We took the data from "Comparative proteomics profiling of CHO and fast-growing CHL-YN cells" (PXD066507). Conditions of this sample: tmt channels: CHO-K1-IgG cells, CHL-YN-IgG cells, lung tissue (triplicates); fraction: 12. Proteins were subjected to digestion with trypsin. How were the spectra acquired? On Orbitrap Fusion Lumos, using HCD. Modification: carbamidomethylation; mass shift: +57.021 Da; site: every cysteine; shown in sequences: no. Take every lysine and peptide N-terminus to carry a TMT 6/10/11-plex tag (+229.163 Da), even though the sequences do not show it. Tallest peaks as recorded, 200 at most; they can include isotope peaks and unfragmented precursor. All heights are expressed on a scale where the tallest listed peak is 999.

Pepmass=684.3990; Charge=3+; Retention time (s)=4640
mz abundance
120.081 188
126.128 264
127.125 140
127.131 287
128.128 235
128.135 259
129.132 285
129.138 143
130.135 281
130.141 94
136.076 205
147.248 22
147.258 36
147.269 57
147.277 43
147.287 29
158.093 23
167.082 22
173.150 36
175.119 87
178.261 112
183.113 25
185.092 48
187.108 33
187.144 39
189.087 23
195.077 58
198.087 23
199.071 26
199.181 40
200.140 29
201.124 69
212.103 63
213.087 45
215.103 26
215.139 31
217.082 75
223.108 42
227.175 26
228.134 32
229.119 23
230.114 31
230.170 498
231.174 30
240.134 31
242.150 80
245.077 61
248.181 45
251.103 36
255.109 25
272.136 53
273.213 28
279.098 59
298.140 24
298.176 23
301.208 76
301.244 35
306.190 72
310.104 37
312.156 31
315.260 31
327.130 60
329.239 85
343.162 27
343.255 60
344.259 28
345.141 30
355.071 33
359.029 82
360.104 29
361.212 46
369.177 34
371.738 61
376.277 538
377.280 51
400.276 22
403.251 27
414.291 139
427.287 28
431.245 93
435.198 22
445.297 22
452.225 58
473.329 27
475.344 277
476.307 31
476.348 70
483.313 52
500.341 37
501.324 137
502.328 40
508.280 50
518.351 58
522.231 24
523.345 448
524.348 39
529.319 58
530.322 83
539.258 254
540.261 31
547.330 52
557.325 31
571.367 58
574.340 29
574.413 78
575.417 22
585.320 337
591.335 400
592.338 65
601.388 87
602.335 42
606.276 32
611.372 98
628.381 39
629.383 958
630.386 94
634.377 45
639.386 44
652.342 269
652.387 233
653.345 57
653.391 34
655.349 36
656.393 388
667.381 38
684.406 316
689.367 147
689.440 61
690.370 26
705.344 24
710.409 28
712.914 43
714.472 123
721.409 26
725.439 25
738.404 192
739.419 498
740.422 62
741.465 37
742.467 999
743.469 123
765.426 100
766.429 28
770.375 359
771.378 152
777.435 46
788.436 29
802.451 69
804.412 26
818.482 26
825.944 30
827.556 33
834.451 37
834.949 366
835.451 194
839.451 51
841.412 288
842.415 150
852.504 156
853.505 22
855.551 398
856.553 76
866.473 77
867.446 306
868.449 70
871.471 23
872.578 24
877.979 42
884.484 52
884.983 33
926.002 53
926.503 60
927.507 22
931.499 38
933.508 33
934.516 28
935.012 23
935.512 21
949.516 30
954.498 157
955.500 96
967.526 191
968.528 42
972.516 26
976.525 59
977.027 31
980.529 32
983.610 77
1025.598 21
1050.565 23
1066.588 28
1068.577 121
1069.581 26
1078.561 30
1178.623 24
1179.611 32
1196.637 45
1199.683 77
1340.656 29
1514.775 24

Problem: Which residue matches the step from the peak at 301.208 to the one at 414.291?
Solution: The observed gap, 113.083, agrees with the residue mass of leucine or isoleucine (L/I), 113.084.

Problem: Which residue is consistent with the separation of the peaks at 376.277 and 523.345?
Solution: A gap of 147.068 fits phenylalanine (F), residue mass 147.068.

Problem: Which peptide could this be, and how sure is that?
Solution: AISQLLQTDLSEFK
Confidence: near certain

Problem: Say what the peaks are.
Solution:
120.08	immonium F
126.13	reporter
127.13	reporter
127.13	reporter
128.13	reporter
128.14	reporter
129.13	reporter
129.14	reporter
130.14	reporter
130.14	reporter
183.11	IS-H2O internal
189.09	TD-CO internal
199.07	TD-H2O internal
199.18	LL-CO internal
201.12	IS internal
212.10	QT-H2O internal
217.08	TD internal
227.18	LL internal
229.12	DL internal
230.11	QT internal
230.17	cleaved tag
231.17	cleaved tag 13C
242.15	QL internal
273.21	a1
301.21	b1
327.13	QTD-H2O internal
345.14	QTD internal
361.21	y4-H2O^2
376.28	y1
377.28	y1 13C
414.29	b2
473.33	a3
483.31	b3-H2O
501.32	b3
502.33	b3 13C
523.35	y2
524.35	y2 13C
601.39	a4
611.37	b4-H2O
629.38	b4
630.39	b4 13C
634.38	y3-H2O
652.39	y3
653.39	y3 13C
714.47	a5
721.41	y4-H2O
725.44	b5-NH3
739.42	y4
740.42	y4 13C
742.47	b5
743.47	b5 13C
827.56	a6
852.50	y5
853.51	y5 13C
855.55	b6
856.55	b6 13C
949.52	y6-H2O
967.53	y6
968.53	y6 13C
983.61	b7
1050.57	y7-H2O
1068.58	y7
1069.58	y7 13C
1178.62	y8-H2O
1179.61	y8-NH3
1196.64	y8
1199.68	b9
Likely interfering peptide: VFDFELSKEDVTTLLSYNR [z=4] - y1 175.12, y3 452.23, b2 476.31, y4 539.26, b3 591.34, y5 652.34, b4 738.40, y6 765.43, y7 866.47, b5 867.45, b6 980.53, y9 1066.59